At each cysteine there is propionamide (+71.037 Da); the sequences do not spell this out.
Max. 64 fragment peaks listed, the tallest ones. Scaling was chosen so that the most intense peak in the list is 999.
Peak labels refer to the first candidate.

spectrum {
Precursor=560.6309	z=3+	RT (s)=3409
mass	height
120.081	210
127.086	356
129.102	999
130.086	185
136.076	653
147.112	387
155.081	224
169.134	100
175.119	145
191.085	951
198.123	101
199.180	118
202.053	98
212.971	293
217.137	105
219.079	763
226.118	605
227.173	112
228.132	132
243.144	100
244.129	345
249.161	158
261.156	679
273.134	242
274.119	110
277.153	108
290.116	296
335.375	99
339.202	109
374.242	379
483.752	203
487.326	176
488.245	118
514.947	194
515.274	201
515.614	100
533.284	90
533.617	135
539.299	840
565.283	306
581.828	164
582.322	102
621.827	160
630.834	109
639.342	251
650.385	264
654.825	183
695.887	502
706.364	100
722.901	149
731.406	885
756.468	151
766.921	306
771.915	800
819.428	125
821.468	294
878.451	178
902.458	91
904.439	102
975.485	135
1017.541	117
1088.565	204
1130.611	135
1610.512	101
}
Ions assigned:
- 147.11: y1 +K
- 261.16: y2 +N
- 374.24: y3 +L
- 487.33: y4 +L
- 650.39: y5 +Y
- 581.83: y9++
- 639.34: y10++ +D
- 695.89: y11++ +L
- 731.41: y12++ +A
- 766.92: y13++ +A
- 219.08: b2 +M[+15.9949]A
- 290.12: b3 +A
- 129.10: y1-H2O
- 130.09: y1-NH3
- 243.14: y2-H2O
- 244.13: y2-NH3
- 630.83: y10-NH3++
- 722.90: y12-NH3++
- 155.08: b2-CH4SO
- 226.12: b3-CH4SO
- 339.20: b4-CH4SO
- 191.09: a2
- 539.30: precursor-CH4SO+++
- 199.18: int LL-CO
- 227.17: int LL
- 228.13: int VQ
- 249.16: int YL-CO
- 277.15: int YL
- 136.08: Y immonium
Plausible peptides:
- M[+15.9949]AALDREVQYLLNK - high
Modifications: oxidation on M1 | Error: -0.2 ppm | Matched intensity: 64% | Backbone bonds with an ion: 10 of 13 | Source protein: Hypoxia up-regulated protein 1 (HYOU1, A0A3Q1MJM1) | Residues: 942-955 | Precursor neutral mass: 1678.871 Da | Order taken from the database: R6-Q9

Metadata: Source species: Bos taurus. The digesting enzyme was trypsin. The mass spectrometer used for acquisition was Q Exactive HF.